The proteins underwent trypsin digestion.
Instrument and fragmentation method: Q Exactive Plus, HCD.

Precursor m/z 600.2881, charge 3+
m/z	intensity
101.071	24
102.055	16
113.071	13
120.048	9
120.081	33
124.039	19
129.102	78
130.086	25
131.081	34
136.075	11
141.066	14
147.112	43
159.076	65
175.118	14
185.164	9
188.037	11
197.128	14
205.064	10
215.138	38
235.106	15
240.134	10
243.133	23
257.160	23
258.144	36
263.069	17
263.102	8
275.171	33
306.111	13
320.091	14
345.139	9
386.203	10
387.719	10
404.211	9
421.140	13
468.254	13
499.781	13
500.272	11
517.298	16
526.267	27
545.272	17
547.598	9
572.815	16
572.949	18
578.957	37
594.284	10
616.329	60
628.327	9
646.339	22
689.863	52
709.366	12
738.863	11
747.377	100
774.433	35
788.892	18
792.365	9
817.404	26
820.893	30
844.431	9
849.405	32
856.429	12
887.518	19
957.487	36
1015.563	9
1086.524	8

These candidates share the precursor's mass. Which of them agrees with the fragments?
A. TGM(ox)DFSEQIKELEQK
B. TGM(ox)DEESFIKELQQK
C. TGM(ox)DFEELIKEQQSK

The answer is A. Matched fragment ions of the b and y series: 17 for A, 10 for B and 9 for C.

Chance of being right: 0.99
Annotated peaks:
101.071,Q immonium
102.055,E immonium
120.081,F immonium
129.102,y1-H2O
130.086,y1-NH3
131.081,a2
141.066,b2-H2O
147.112,y1
159.076,b2
205.064,int. GM(ox)
215.138,int. EL-CO
235.106,int. FS
243.133,int. EL
257.160,y2-H2O
258.144,y2-NH3
263.069,int. M(ox)D
263.102,int. DF
275.171,y2
306.111,b3
320.091,int. GM(ox)D
345.139,int. SEQ
386.203,y3-H2O
387.719,y6++
404.211,y3
421.140,b4
499.781,y8-NH3++
500.272,y4-NH3
517.298,y4
547.598,y13+++
572.815,y9++
578.957,precursor-CH4SO+++
594.284,precursor-H2O+++
616.329,y10++
628.327,y5-H2O
646.339,y5
689.863,y11++
738.863,y12-NH3++
747.377,y12++
774.433,y6
788.892,y13-CH4SO++
817.404,y14-CH4SO++
820.893,y13++
849.405,y14++
887.518,y7